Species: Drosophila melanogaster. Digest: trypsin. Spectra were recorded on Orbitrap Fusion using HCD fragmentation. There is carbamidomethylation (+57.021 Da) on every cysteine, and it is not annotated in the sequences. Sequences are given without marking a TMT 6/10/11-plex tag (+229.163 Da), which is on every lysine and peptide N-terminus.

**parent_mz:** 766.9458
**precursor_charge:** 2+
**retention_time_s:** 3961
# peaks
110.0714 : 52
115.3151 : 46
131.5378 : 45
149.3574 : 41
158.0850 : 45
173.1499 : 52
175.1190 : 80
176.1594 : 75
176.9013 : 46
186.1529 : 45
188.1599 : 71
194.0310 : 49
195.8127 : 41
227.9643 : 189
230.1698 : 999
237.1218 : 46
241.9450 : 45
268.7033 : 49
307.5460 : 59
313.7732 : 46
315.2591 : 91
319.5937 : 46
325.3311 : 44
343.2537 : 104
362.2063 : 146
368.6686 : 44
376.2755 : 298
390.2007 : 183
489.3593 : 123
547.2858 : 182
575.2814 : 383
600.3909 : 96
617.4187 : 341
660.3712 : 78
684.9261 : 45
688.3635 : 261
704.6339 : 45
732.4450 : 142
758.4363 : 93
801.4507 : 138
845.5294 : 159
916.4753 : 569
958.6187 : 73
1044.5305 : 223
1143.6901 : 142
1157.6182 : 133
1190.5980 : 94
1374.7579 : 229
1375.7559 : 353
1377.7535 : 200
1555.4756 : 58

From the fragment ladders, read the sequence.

Precursor neutral mass is 1531.877 Da (m/z 766.9458, charge state 2+).

y series, C-terminal residue first, counted from water plus a proton (19.018):
y1 376.2755: +357.2577 = K(+229.16)
y2 489.3593: +113.0838 = L/I
y3 617.4187: +128.0594 = Q
y4 732.4450: +115.0263 = D
y5 845.5294: +113.0844 = L/I
y6 958.6187: +113.0893 = L/I
y8 1143.6901: +185.0714 = perhaps A + N, or G + Q (order unknown)
Mass difference, last y ion to MH+: 389.19 = C(+57.02) with the terminal +229.16

b ladder as read from the N-terminus, with a proton (1.007) as the base:
b1 390.2007: +389.1934 = C(+57.02) with the terminal +229.16
b3 575.2814: +185.0807 = perhaps A + N, or G + Q (order unknown)
b4 688.3635: +113.0821 = L/I
b5 801.4507: +113.0872 = L/I
b6 916.4753: +115.0246 = D
b7 1044.5305: +128.0552 = Q
b8 1157.6182: +113.0877 = L/I
Final b -> MH+ less water: 357.26 = K(+229.16)

Combined: C[185.0807]LLDQLK. These steps give only the mass of each gap. I and L are not distinguished.

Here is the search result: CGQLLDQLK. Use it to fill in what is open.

- GQ: calculated 185.080, observed 185.0807
Peptide mass: 1531.880 Da (calculated).

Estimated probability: 99%
Annotation: 230.1698 is whole tag, 362.2063 is a1, 376.2755 is y1, 390.2007 is b1, 489.3593 is y2, 547.2858 is a3, 575.2814 is b3, 600.3909 is y3-NH3, 617.4187 is y3, 660.3712 is a4, 688.3635 is b4, 732.4450 is y4, 758.4363 is prec-NH3 2+, 801.4507 is b5, 845.5294 is y5, 916.4753 is b6, 958.6187 is y6, 1044.5305 is b7, 1143.6901 is y8, 1157.6182 is b8